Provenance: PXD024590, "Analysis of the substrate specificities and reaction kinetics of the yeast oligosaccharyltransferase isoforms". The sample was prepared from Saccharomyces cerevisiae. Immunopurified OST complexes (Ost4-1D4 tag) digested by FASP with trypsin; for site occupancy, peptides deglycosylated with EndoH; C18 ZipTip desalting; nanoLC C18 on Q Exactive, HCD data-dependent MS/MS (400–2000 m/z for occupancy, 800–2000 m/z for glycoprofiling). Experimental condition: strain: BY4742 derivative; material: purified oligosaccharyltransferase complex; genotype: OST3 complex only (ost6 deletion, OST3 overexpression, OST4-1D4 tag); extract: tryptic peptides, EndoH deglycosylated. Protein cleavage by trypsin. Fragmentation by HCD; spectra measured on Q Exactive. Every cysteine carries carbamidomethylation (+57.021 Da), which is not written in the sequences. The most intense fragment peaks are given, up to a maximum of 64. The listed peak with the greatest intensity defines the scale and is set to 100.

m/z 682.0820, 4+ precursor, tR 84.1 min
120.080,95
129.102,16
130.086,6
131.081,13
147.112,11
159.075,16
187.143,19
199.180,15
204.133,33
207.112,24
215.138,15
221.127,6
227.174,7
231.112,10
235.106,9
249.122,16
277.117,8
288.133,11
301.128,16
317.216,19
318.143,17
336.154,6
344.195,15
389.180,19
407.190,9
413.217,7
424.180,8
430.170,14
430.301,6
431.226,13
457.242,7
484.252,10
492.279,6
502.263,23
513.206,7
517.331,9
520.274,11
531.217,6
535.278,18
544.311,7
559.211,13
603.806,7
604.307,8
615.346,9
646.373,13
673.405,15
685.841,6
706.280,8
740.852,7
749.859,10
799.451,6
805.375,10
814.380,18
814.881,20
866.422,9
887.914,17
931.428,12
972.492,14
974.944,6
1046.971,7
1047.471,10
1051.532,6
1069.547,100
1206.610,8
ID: ASFTLIGSSSFEEYHPPNDESLLGK
Estimated probability: 0.99
Close rivals: none in contention
Modifications: none
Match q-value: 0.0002
Source protein: Dolichyl-diphosphooligosaccharide--protein glycosyltransferase subunit 1 (OST1, P41543)
Residues: 173-197
Measured neutral mass: 2724.299 Da
Order not shown by the fragments: A1-S2, F3-T4, G7-S8, E13-Y14, P17-D19
Fragment ions:
y10 1069.55
imm(F) 120.08
y2 204.13
internal SF-CO 207.11
b5-H2O 502.26
y14++ isotope 814.88
b4-H2O 389.18
y3 317.22
internal TL-CO 187.14
y10++ 535.28
y14++ 814.38
internal SFT-H2O 318.14
y15++ 887.91
internal FT 249.12
internal YH 301.13
y1-H2O 129.10
b2 159.08
internal TL 215.14
internal LI-CO 199.18
y9 972.49
internal EYH 430.17
a2 131.08
internal EEYH 559.21
y6 646.37
y16++ 931.43
b5 520.27
b3-H2O 288.13
y1 147.11
y14-H2O++ 805.38
internal FT-H2O 231.11
y13++ 749.86
y19++ isotope 1047.47
y5 517.33
b4 407.19
b6-H2O 615.35
internal SF 235.11
internal FE 277.12
internal PPND 424.18
y11++ isotope 604.31
y11 1206.61
internal LI 227.17
y11++ 603.81
y13-H2O++ 740.85
y19++ 1046.97
y1-NH3 130.09
a5 492.28
y4 430.30
y10-H2O 1051.53
internal SFT 336.15
internal FT-CO 221.13
y17++ 974.94